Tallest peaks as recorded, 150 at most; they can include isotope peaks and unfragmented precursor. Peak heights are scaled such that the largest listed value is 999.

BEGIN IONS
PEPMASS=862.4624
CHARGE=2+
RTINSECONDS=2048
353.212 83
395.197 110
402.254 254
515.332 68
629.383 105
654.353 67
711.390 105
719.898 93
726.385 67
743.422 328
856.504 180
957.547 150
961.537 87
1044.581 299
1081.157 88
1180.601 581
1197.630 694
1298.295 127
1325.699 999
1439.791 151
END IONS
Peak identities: 402.254 is y4, 515.332 is y5, 629.383 is y6, 743.422 is y7, 856.504 is y8, 957.547 is y9, 1044.581 is y10, 1197.630 is y11, 1325.699 is y12, 719.898 is y13^2+, 726.385 is y7-17, 1180.601 is y11-17, 654.353 is y12-18^2+, 711.390 is y13-17^2+
Peptide call: EGVIQH(+15.99)STINNLGIGR [90%]
Chemical formula: C72H122N24O25 | Error: +5.2 ppm | Share of listed intensity explained: 86% | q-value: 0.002 | Precursor neutral mass: 1722.910 Da | Order not fixed by the main ion series: E1-V3, G13-R16

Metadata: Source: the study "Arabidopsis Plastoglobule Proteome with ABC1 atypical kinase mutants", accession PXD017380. Sample from Arabidopsis thaliana. Recorded for this sample: strain: Col-0; time: 2.5 weeks growth; medium: soil, 16 hour photoperiod. Proteins were subjected to digestion with trypsin. Spectra were acquired on Q Exactive.